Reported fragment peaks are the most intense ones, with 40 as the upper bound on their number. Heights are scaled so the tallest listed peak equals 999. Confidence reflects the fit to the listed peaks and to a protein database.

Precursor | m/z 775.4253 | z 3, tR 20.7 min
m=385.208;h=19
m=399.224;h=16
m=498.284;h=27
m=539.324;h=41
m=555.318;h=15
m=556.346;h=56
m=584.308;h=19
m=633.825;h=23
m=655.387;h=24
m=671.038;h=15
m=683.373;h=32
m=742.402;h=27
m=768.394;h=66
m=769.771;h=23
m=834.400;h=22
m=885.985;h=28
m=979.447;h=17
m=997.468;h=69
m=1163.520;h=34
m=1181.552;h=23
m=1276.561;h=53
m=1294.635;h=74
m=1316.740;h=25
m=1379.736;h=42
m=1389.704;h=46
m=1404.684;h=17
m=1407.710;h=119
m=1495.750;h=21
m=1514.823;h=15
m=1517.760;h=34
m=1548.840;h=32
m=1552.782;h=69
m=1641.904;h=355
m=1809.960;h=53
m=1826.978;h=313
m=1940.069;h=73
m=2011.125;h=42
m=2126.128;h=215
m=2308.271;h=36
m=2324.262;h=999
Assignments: {"b4": 385.208, "int(VDAL)": 399.224, "b5": 498.284, "b6": 555.318, "y19^3+": 671.038, "b7": 683.373, "y21^3+": 742.402, "y12": 1316.740, "y15": 1641.904, "y17-17": 1809.960, "y17": 1826.978, "y18": 1940.069, "y19": 2011.125, "y20": 2126.128, "prec": 2324.262}
Proposed sequence: VVDALGQPIDGKGQINSKLESR
Confidence: very likely
Elemental formula: C99H170N30O34
Calculated monoisotopic mass: 2323.2496 Da
Intensity explained: 69%
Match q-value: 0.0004
Protein match: ATP synthase subunit alpha (atp1, A0A222AK68)
Residues: 105-126
Organism: Phytophthora nicotianae
Precursor neutral mass: 2323.254 Da

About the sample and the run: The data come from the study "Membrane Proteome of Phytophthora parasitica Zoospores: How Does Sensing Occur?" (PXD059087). This one is from Phytophthora nicotianae. Sample details: material: zoospore flagella membrane fraction; time: zoospore stage; medium: V8 liquid medium, then 2% water agar for 7 days, zoospores released in water; extract: membrane-enriched (Mem-PER), SDS-PAGE gel band in-gel tryptic digest. Digestion protease: trypsin. Acquisition instrument: timsTOF Pro.